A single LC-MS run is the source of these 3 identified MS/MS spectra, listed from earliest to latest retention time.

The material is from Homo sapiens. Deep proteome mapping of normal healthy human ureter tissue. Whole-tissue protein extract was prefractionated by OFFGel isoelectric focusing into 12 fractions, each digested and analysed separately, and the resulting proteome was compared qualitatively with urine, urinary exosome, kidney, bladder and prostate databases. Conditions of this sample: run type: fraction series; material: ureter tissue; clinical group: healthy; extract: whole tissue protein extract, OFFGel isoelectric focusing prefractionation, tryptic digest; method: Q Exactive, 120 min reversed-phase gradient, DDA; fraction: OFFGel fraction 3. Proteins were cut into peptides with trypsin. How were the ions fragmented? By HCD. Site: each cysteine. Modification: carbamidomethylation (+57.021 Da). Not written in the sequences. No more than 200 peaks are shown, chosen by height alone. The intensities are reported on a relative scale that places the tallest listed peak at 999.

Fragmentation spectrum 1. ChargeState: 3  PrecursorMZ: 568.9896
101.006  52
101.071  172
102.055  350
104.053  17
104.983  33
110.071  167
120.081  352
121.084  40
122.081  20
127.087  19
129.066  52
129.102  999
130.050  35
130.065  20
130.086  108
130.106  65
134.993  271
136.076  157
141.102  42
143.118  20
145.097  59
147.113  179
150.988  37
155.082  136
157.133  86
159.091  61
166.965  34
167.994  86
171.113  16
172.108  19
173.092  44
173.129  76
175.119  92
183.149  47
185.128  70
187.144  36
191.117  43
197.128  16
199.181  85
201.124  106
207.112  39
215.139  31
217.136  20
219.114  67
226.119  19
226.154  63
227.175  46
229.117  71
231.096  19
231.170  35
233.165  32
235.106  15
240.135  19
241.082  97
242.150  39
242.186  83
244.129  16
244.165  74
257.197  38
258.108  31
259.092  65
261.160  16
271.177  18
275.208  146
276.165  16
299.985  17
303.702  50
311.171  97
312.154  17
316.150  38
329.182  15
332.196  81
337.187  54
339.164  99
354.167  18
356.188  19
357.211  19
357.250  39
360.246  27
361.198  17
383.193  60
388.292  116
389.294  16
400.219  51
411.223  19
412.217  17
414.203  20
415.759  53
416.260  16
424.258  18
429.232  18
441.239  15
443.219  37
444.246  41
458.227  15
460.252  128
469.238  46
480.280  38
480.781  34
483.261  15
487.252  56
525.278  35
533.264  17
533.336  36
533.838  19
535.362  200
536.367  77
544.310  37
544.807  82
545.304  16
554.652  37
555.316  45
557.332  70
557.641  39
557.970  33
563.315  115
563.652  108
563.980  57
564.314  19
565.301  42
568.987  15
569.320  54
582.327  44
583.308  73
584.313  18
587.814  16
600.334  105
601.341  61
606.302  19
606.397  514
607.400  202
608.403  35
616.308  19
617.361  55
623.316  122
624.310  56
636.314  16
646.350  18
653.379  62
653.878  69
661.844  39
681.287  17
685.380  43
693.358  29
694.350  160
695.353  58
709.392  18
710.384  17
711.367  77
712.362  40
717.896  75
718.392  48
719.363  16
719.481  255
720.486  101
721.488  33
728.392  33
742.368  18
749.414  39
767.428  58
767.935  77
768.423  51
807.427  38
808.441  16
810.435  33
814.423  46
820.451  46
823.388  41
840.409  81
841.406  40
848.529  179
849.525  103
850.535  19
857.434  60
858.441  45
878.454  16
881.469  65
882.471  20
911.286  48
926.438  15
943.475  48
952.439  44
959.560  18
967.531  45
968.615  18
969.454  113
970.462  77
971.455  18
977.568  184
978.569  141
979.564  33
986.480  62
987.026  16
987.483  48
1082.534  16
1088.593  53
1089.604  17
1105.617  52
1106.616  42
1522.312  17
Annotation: 147.11 y1 +K; 275.21 y2 +K; 388.29 y3 +L; 535.36 y4 +F; 606.40 y5 +A; 303.70 y5^2; 719.48 y6 +I; 360.25 y6^2; 848.53 y7 +E; 977.57 y8 +E; 1105.62 y9 +Q; 653.38 y11^2 +SL; 717.90 y12^2 +E; 767.43 y13^2 +V; 172.11 b1 +[Carbamyl]-K; 271.18 b2 +V; 400.22 b3 +E; 487.25 b4 +S; 244.13 b4^2; 600.33 b5 +L; 728.39 b6 +Q; 857.43 b7 +E; 986.48 b8 +E; 129.10 y1-H2O; 130.09 y1-NH3; 257.20 y2-H2O; 415.76 y7-H2O^2; 959.56 y8-H2O; 480.28 y8-H2O^2; 1088.59 y9-NH3; 544.31 y9-H2O^2; 544.81 y9-NH3^2; 709.39 y12-NH3^2; 127.09 b2-H2O^2; 383.19 b3-NH3; 469.24 b4-H2O; 582.33 b5-H2O; 583.31 b5-NH3; 710.38 b6-H2O; 711.37 b6-NH3; 356.19 b6-NH3^2; 840.41 b7-NH3; 969.45 b8-NH3; 1082.53 b9-NH3; 563.32 precursor-NH3^3; 568.99 precursor^3; 311.17 internal SLQ-H2O; 316.15 internal VES; 329.18 internal SLQ; 332.20 internal IAF; 429.23 internal VESL; 458.23 internal ESLQ; 101.07 imm. Q; 102.06 imm. E; 120.08 imm. F; 121.08 imm. F iso1; 389.29 y3 iso1; 416.26 y7-H2O^2 iso1; 480.78 y8-H2O^2 iso1; 536.37 y4 iso1; 545.30 y9-NH3^2 iso1; 563.65 precursor-NH3^3 iso1; 584.31 b5-NH3 iso1; 601.34 b5 iso1; 607.40 y5 iso1; 608.40 y5 iso2; 653.88 y11^2 iso1; 718.39 y12^2 iso1; 720.49 y6 iso1; 721.49 y6 iso2; 767.94 y13^2 iso1; 841.41 b7-NH3 iso1; 849.53 y7 iso1; 850.54 y7 iso2; 858.44 b7 iso1; 970.46 b8-NH3 iso1; 978.57 y8 iso1; 979.56 y8 iso2; 987.48 b8 iso1; 1089.60 y9-NH3 iso1; 1106.62 y9 iso1
ID: [Carbamyl]-KVESLQEEIAFLKK, probability 99%
Modifications: carbamylation on the N-terminus; Taxon: Homo sapiens

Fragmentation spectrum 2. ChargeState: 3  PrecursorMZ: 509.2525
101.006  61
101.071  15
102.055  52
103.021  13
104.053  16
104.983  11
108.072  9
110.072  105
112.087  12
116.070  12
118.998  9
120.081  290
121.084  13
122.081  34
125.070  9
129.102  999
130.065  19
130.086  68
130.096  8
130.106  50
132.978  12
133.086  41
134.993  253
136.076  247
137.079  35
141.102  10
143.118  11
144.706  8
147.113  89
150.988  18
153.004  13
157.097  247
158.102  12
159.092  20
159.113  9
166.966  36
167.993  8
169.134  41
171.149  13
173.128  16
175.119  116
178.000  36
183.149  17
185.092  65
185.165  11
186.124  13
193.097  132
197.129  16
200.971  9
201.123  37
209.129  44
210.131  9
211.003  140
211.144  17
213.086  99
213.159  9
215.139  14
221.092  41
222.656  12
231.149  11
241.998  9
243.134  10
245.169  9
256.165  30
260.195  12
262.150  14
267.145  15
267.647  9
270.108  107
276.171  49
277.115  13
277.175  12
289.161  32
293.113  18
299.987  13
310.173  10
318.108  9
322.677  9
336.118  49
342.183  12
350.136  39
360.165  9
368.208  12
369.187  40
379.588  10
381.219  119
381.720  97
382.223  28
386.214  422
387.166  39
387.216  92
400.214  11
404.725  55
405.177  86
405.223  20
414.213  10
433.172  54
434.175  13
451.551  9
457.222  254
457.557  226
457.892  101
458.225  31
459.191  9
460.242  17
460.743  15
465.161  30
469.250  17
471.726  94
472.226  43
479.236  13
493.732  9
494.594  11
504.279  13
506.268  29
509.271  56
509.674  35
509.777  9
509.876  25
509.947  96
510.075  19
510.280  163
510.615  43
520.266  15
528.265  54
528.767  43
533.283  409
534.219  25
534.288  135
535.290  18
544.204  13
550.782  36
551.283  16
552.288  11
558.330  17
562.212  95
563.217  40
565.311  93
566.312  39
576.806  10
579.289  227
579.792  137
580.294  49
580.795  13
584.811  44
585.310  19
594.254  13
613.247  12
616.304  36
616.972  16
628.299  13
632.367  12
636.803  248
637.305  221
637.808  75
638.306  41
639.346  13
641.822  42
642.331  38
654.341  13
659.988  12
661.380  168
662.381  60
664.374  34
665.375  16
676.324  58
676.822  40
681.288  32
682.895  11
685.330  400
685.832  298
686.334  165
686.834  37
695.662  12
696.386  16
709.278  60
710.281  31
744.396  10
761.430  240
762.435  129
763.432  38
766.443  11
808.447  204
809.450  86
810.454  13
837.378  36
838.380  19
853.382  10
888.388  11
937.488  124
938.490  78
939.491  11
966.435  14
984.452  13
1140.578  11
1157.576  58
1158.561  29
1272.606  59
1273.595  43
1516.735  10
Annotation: 175.12 y1 +R; 289.16 y2 +N; 386.21 y3 +P; 533.28 y4 +F; 267.15 y4^2; 661.38 y5 +K; 808.45 y6 +F; 404.73 y6^2; 937.49 y7 +E; 469.25 y7^2; 550.78 y8^2 +Y; 1157.58 y9 +G; 579.29 y9^2; 1272.61 y10 +D; 636.80 y10^2; 685.33 y11^2 +P; 457.22 y11^3; 157.10 b1 +[Carbamyl]-L; 676.32 b11^2; 369.19 y3-NH3; 322.68 y5-NH3^2; 460.24 y7-H2O^2; 129.10 a1; 185.09 internal PD-CO; 193.10 internal GY-CO; 213.09 internal PD; 221.09 internal GY; 270.11 internal PDG; 276.17 internal FK; 293.11 internal YE; 336.12 internal DGY; 350.14 internal GYE; 433.17 internal PDGY; 465.16 internal DGYE; 562.21 internal PDGYE; 709.28 internal PDGYEF; 102.06 imm. E; 112.09 imm. R-NH3; 120.08 imm. F; 136.08 imm. Y; 121.08 imm. F iso1; 137.08 imm. Y iso1; 158.10 b1 iso1; 267.65 y4^2 iso1; 277.18 internal FK iso1; 387.22 y3 iso1; 405.22 y6^2 iso1; 434.18 internal PDGY iso1; 457.56 y11^3 iso1; 457.89 y11^3 iso2; 458.23 y11^3 iso3; 460.74 y7-H2O^2 iso1; 534.29 y4 iso1; 535.29 y4 iso2; 551.28 y8^2 iso1; 563.22 internal PDGYE iso1; 579.79 y9^2 iso1; 580.29 y9^2 iso2; 580.80 y9^2 iso3; 637.31 y10^2 iso1; 637.81 y10^2 iso2; 638.31 y10^2 iso3; 662.38 y5 iso1; 676.82 b11^2 iso1; 685.83 y11^2 iso1; 686.33 y11^2 iso2; 686.83 y11^2 iso3; 710.28 internal PDGYEF iso1; 809.45 y6 iso1; 810.45 y6 iso2; 938.49 y7 iso1; 939.49 y7 iso2
ID: [Carbamyl]-LPDGYEFKFPNR, probability 99%
Modifications: carbamylation on the N-terminus; Taxon: Homo sapiens

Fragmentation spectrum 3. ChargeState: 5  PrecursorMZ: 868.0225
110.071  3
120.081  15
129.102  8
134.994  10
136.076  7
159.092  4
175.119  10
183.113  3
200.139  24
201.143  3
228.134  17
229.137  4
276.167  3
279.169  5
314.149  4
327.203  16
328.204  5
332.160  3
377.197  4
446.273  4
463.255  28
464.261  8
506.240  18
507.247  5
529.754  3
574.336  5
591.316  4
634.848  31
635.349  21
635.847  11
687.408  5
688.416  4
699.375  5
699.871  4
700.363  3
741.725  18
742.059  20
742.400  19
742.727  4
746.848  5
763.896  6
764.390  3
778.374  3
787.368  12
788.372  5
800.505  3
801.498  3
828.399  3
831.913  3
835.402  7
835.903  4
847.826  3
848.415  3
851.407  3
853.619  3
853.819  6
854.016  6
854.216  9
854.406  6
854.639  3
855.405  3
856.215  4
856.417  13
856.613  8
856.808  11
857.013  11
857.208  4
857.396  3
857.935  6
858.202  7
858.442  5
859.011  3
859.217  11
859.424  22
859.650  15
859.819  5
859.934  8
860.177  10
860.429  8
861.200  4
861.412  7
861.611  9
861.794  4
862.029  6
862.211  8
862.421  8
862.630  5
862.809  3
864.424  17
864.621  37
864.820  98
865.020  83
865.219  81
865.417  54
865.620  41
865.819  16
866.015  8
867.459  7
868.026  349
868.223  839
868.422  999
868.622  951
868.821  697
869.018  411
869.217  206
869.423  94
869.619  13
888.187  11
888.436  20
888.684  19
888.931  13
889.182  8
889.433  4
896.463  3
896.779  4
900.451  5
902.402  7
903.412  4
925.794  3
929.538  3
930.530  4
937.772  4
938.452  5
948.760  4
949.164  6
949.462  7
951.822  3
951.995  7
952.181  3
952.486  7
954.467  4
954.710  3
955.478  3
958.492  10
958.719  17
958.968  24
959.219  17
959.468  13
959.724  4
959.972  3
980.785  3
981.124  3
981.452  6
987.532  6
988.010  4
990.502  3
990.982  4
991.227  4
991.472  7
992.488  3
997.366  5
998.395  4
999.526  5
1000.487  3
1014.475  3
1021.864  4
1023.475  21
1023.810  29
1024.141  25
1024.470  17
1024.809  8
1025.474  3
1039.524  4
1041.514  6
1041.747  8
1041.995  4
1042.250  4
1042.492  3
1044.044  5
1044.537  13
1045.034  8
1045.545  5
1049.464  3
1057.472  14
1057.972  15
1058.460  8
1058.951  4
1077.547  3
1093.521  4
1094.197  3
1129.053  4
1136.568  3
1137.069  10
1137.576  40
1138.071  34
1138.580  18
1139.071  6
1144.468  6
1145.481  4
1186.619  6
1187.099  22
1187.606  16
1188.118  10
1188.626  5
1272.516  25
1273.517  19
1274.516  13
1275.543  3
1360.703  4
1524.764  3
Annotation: 175.12 y1 +R; 377.20 y3 +MA; 506.24 y4 +E; 634.85 y10^2; 699.38 y11^2 +E; 763.90 y12^2 +E; 828.40 y13^2 +E; 741.73 y18^3; 1093.52 y28^3; 787.37 b6; 902.40 b7 +D; 529.75 b8^2 +R; 746.85 b12^2; 854.41 b15^2 +ASG; 1057.47 b18^2 +YQD; 1023.48 b26^3; 1137.58 y9-H2O; 864.42 precursor-H2O^5; 864.62 precursor-NH3^5; 868.03 precursor^5; 110.07 imm. H; 120.08 imm. F; 136.08 imm. Y; 507.25 y4 iso1; 635.35 y10^2 iso1; 635.85 y10^2 iso2; 699.87 y11^2 iso1; 742.06 y18^3 iso1; 742.40 y18^3 iso2; 788.37 b6 iso1; 864.82 precursor-NH3^5 iso1; 865.02 precursor-NH3^5 iso2; 865.22 precursor-NH3^5 iso3; 868.22 precursor^5 iso1; 868.42 precursor^5 iso2; 868.62 precursor^5 iso3; 903.41 b7 iso1; 1023.81 b26^3 iso1; 1024.14 b26^3 iso2; 1024.47 b26^3 iso3; 1057.97 b18^2 iso1; 1138.58 y9-H2O iso1
ID: QMRELEDRFASEASGYQDNIARLEEEIRHLKDEMAR, probability 90%
Modifications: none; Taxon: Homo sapiens
Further peaks fit a co-eluting peptide: NLVWNAGALHYSDEVEIIQGLTR (3+), giving 228.13 b2; 276.17 y2; 327.20 b3; 446.27 y4; 574.34 y5; 800.51 y7; 929.54 y8